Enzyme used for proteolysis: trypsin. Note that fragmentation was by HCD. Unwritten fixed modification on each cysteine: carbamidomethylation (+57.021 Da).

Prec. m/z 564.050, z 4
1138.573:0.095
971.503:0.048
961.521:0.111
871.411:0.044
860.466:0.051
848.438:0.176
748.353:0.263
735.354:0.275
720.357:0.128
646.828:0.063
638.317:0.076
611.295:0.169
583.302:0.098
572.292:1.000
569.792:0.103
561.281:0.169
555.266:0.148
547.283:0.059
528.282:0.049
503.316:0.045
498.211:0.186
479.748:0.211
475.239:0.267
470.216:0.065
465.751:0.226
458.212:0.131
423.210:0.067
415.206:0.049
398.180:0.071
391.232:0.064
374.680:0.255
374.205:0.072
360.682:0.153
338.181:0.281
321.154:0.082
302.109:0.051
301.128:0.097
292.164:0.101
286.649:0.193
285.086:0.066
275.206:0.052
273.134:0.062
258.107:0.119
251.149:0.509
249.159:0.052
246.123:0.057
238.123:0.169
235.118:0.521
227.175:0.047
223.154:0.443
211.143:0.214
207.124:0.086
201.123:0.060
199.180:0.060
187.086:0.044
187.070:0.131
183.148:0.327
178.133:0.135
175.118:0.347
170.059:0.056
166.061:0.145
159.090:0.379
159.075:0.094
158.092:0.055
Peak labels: nothing assigned
Top hit: none found
Precursor neutral mass: 2252.171 Da